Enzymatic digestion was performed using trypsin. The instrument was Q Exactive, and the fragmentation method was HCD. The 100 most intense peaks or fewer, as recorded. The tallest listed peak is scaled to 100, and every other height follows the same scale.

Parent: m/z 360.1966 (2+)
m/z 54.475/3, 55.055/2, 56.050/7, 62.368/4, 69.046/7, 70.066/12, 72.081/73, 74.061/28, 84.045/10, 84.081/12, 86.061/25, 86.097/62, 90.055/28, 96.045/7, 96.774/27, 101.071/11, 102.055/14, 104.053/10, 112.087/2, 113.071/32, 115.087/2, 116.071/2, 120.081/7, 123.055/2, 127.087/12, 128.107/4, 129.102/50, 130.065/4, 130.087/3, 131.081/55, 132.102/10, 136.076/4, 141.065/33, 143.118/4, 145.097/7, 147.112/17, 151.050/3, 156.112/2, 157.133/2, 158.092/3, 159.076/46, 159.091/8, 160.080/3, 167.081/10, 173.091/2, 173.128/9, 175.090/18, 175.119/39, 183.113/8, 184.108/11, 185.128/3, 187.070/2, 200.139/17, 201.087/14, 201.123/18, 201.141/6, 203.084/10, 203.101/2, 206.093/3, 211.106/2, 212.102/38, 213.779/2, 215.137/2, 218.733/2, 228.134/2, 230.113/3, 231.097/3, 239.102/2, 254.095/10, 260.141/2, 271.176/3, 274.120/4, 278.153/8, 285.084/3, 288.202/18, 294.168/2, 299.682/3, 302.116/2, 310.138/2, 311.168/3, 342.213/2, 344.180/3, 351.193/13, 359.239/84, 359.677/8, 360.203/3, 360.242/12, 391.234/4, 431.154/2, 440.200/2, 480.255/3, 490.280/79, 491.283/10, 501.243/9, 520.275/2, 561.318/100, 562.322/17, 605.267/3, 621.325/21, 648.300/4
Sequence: GTAMALR
Confidence: likely, 70%
Observed mass: 718.379 Da
Peak identities:
- 74.061: immonium T
- 86.097: immonium L/I
- 104.053: immonium M
- 112.087: immonium R-NH3
- 131.081: a2
- 141.065: b2-H2O
- 145.097: internal TA-CO
- 157.133: internal AL-CO
- 158.092: y1-NH3
- 159.076: b2
- 160.080: b2+i
- 173.091: internal TA
- 175.090: internal AM-CO
- 175.119: y1
- 185.128: internal AL
- 203.084: internal AM
- 212.102: b3-H2O
- 230.113: b3
- 271.176: y2-NH3
- 274.120: internal AMA
- 288.202: y2
- 342.213: y3-NH3
- 351.193: prec-H2O^2
- 490.280: y4
- 491.283: y4+i
- 561.318: y5
- 562.322: y5+i